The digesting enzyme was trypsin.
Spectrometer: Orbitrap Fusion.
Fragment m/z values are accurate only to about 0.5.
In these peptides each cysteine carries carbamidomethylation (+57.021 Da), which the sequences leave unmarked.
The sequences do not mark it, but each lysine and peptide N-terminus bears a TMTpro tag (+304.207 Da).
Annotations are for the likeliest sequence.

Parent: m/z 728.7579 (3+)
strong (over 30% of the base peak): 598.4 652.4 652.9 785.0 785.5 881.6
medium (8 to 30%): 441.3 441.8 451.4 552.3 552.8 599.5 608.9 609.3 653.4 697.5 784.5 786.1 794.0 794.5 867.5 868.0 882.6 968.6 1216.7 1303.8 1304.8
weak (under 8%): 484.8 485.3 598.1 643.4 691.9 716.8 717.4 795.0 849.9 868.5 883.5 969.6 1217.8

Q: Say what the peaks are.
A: 441.3 is y5^2 | 451.4 is y1 | 484.8 is y6^2 | 552.3 is b7^2 | 598.4 is y2 | 599.5 is y2 iso1 | 608.9 is b8^2 | 643.4 is b9-H2O^2 | 652.4 is b9^2 | 691.9 is b10-H2O^2 | 697.5 is y3 | 784.5 is y4 | 785.0 is b12-H2O^2 | 794.0 is b12^2 | 867.5 is b13^2 | 881.6 is y5 | 882.6 is y5 iso1 | 968.6 is y6 | 969.6 is y6 iso1 | 1216.7 is b8 | 1217.8 is b8 iso1 | 1303.8 is b9 | 1304.8 is b9 iso1

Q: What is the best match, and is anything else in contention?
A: LEDIEQALSPSVFK (0.90)

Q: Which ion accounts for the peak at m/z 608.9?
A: It is b8^2 at m/z 608.9: the first 8 residues (LEDIEQAL), charge 2+.

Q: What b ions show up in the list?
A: b7, b8, b9, b12 and b13.

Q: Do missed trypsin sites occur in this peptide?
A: Zero missed sites.